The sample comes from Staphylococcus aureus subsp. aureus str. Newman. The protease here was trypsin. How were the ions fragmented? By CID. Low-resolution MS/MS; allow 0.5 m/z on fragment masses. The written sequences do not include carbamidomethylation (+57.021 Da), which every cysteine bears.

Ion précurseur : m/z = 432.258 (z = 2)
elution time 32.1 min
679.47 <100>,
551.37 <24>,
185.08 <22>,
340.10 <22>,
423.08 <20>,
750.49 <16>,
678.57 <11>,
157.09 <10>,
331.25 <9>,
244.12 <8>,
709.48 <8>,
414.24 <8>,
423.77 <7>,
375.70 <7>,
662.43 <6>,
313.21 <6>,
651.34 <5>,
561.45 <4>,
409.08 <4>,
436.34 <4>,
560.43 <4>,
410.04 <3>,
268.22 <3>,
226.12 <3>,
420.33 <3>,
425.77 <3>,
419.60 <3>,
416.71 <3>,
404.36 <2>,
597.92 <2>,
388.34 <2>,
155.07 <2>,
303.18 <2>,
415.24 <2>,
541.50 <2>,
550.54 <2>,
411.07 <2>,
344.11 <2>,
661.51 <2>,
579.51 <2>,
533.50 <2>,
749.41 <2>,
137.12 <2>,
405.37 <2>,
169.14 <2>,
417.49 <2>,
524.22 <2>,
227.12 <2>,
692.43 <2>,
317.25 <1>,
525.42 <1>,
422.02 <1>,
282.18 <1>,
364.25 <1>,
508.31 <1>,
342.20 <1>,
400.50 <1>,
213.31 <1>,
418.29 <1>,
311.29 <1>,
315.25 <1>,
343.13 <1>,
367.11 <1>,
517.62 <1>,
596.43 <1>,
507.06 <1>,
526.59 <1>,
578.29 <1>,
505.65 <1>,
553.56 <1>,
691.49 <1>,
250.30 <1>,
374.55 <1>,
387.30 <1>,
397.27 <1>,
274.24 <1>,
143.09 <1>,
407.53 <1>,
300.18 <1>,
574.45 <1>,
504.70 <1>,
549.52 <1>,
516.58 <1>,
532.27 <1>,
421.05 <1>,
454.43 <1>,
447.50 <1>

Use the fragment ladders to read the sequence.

For precursor m/z 432.258 and charge 2+: neutral mass 862.501 Da.

y series, read from the C-terminus, beginning at water plus a proton (19.018):
y 155.07: +136.05 = a gap (residues unknown)
y 268.22: +113.15 = L/I
y 436.34: +168.12 = a gap that could be A + P
y 551.37: +115.03 = D
y 679.47: +128.10 = K/Q
y 750.49: +71.02 = A
From the final y ion to the full peptide (MH+): 113.02 = L/I

Starting from a proton (1.007), the b series reads from the N-terminus:
b2 185.08: +184.07 = a gap that could be A + L/I, or P + S
b3 313.21: +128.13 = K/Q
b 709.48: +396.27 = a gap (residues unknown)
How far from the last b ion to MH+ minus water? 136.02 = a gap (residues unknown)

Reading, N- to C-terminus: LA(K/Q)D{168.12}L{136.05} (unresolved stretches are given as masses). Mass does not tell L from I, so L stands for either.

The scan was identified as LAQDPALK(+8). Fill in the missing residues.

- PA: calculated 168.090, observed 168.12
- K(+8): calculated 136.109, observed 136.05
Its calculated mass is 862.500 Da, and the precursor gives 862.501.

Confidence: 0.99
Fragment ions:
ion	m/z
y1	155.07
y2	268.22
y4	436.34
y5	551.37
y6	679.47
y6 2+	340.10
y7	750.49
b2	185.08
b3	313.21
b7	709.48
y6-NH3	662.43
y6-H2O 2+	331.25
a2	157.09
prec-H2O 2+	423.08